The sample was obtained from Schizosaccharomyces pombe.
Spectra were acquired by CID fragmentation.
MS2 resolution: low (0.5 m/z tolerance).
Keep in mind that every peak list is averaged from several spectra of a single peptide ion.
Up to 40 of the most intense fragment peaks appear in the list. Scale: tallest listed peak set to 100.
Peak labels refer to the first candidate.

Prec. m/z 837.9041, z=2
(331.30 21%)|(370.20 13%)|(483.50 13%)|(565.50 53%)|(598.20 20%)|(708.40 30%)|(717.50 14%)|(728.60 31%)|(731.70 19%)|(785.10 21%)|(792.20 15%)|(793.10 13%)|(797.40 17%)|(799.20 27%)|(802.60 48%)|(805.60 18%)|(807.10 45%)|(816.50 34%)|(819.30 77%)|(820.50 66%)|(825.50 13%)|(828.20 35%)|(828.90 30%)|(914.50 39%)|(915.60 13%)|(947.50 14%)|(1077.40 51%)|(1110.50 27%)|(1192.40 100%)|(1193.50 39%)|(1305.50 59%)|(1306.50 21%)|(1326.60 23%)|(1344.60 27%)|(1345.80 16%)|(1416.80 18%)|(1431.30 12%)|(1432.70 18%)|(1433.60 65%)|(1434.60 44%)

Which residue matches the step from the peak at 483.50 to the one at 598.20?
Delta = 114.70; match: aspartate (D) (residue mass 115.03).

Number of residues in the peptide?
A total of 14 residues.

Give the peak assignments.
331.30 (y3), 565.50 (y5), 728.60 (y6), 799.20 (y7), 914.50 (y8), 1077.40 (y9), 1192.40 (y10), 1305.50 (y11), 1433.60 (y12), 717.50 (y12++), 370.20 (b3), 483.50 (b4), 598.20 (b5), 947.50 (b8), 1110.50 (b9), 1344.60 (b11), 1326.60 (b11-H2O), 828.90 (parent-H2O++), 915.60 (y8 isotope), 1193.50 (y10 isotope), 1306.50 (y11 isotope), 1434.60 (y12 isotope)

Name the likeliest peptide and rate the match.
* LQQIDYDAYSFSPK (0.99)